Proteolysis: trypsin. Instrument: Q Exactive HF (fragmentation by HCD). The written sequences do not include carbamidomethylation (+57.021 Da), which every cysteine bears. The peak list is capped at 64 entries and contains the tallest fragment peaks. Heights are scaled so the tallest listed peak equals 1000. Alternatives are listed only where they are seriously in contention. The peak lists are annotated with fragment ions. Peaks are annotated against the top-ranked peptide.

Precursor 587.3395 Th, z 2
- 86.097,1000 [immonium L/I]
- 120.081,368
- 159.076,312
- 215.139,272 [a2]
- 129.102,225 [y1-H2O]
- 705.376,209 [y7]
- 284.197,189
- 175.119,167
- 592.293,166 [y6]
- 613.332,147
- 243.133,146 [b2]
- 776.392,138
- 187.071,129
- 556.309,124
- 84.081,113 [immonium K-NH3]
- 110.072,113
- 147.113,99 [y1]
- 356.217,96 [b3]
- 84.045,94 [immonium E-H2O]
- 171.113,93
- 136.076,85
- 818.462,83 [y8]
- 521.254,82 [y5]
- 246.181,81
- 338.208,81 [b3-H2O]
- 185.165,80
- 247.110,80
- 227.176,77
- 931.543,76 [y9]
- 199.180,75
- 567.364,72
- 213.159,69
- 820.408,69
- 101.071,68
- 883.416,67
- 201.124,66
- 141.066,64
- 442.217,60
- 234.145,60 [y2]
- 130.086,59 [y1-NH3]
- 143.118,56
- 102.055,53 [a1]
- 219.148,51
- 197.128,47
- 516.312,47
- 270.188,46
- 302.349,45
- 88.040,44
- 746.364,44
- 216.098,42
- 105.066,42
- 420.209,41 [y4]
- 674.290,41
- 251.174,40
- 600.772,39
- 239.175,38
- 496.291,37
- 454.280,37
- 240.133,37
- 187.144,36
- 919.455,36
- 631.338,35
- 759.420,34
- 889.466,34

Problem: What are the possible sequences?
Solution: EILLLATGESK, 99%

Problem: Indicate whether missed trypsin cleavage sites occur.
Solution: No.

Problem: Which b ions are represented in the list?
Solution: b2 and b3.

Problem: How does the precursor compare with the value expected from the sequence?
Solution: The expected m/z is 587.3399, making the error -0.7 ppm.

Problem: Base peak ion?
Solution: At m/z 86.097 the ion is immonium L/I, which denotes the immonium ion of leucine or isoleucine.